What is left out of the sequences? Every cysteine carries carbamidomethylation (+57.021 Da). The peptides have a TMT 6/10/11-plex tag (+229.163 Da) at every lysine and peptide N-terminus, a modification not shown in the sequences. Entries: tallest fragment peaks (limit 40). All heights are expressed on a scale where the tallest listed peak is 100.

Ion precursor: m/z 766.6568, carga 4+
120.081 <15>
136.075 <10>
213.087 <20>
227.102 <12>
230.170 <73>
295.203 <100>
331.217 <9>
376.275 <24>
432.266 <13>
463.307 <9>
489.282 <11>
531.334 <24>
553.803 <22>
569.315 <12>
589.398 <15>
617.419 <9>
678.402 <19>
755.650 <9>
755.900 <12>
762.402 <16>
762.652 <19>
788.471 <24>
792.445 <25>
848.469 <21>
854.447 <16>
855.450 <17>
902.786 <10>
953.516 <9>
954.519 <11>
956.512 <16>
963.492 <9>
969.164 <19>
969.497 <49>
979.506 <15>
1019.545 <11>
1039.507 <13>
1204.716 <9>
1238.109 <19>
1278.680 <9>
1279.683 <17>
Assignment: TTVFSCNLGEKFDETTADGRK
Probability correct: 0.99
Explained intensity: 55% | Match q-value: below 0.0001 | Order not fixed by the main ion series: S5-N7, G9-D13, T15-D18, G19-R20
Peaks accounted for:
120.081 imm F
230.170 intact tag
295.203 y3++
331.217 b1
376.275 y1
432.266 b2
489.282 y7++
531.334 b3
553.803 y8++
589.398 y3
678.402 b4
762.402 p-NH3++++
762.652 p-NH3++++ isotope
956.512 y13++
979.506 b13++
1039.507 b7
1238.109 b18++
Further peaks fit a co-eluting peptide: YLGTQPEPDIVGLDSGHIR (3+), giving y5 569.315, b5 792.445, y8 854.447, y9 953.516, y12 1278.680

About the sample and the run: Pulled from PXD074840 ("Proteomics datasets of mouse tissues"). The sample analysed here came from Mus musculus. Conditions of this sample: strain: C57BL/6N; sex: male and female mixed in TMT set. enzyme=trypsin. Mass spectrometer: Orbitrap Exploris 240. Fragmentation method: HCD.